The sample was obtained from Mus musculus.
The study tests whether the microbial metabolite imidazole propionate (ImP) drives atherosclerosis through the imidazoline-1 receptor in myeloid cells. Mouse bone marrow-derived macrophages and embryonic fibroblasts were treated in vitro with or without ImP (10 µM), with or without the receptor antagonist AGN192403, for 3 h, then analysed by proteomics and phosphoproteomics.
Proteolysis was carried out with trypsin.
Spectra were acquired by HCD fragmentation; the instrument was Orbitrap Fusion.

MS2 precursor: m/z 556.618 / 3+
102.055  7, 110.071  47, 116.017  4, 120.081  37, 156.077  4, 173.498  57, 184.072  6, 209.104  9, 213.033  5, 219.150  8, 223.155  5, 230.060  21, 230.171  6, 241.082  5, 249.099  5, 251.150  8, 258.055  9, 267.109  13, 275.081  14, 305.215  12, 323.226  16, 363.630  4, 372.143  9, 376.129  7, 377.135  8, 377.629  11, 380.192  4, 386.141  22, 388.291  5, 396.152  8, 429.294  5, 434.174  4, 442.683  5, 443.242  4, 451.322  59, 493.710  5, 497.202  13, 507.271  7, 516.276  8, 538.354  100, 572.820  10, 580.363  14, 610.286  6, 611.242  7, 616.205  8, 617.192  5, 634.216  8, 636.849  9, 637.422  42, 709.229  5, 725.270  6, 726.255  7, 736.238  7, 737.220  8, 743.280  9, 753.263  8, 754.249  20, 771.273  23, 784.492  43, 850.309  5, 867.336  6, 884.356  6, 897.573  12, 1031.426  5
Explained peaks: y1 (451.322) | y2 (538.354) | y3 (637.422) | y4 (784.492) | y5 (897.573) | b2 (275.081) | b3 (376.129) | b5 (634.216) | b6 (771.273) | b6++ (386.141) | b7 (884.356) | b7++ (442.683) | b8 (1031.426) | b2-NH3 (258.055) | b5-H2O (616.205) | b5-NH3 (617.192) | b6-H2O (753.263) | b6-NH3 (754.249) | b6-H2O++ (377.135) | b6-NH3++ (377.629) | b7-NH3 (867.336) | b7-NH3++ (434.174) | a6 (743.280) | HI-CO internal (223.155) | EH-H2O internal (249.099) | HI internal (251.150) | EH internal (267.109) | EHI internal (380.192) | EEH internal (396.152) | TEEH internal (497.202) | imm E (102.055) | imm H (110.071) | imm F (120.081) | tag ion (305.215)
Peptide: C(cam)NTEEHIFVSK(tmtpro) 99%
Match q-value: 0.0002
Protein match: Lysosome-associated membrane glycoprotein 1 (Lamp1, P11438)
Protein positions: 327-337
Species: Mus musculus
Observed mass: 1666.832 Da
Stretches of unproven order: C1-N2